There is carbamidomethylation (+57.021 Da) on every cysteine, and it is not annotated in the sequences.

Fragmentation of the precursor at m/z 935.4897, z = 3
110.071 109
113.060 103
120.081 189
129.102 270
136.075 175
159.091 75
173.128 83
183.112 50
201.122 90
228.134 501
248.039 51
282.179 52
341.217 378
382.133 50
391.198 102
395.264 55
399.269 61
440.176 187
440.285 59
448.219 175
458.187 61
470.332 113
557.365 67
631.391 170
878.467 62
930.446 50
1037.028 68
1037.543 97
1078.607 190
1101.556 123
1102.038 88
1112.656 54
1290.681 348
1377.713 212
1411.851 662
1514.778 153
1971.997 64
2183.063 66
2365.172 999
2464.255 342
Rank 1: LNLVYETTDKHLSPDGQYVPRIVF
Chance of being right: 90%
Modifications: none; Chemical formula: C129H198N32O38; Mass error: -2.6 ppm; Bonds covered: 9 of 23; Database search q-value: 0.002; Source protein: Anterior gradient protein 2 homolog (Agr2, O88312); Residues: 107-130; Precursor neutral mass: 2803.447 Da
Fragment assignments: immonium H = 110.071 | immonium F = 120.081 | immonium Y = 136.075 | LS-CO internal = 173.128 | LS-H2O internal = 183.112 | LS internal = 201.122 | b2 = 228.134 | b3 = 341.217 | QYV internal = 391.198 | b4 = 440.285 | GQYV internal = 448.219 | y5 = 631.391 | y18^2 = 1037.028 | y9 = 1078.607 | y19^2 = 1101.556 | y11 = 1290.681 | y12 = 1377.713 | b13 = 1514.778 | y20 = 2365.172 | y21 = 2464.255

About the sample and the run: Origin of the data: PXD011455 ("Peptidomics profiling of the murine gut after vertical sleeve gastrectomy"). The sample was sourced from Mus musculus. The sample: extract: 80% acetonitrile supernatant, HLB solid phase extraction, reduced and alkylated peptides. Protease: none. The mass spectrometer was Q Exactive.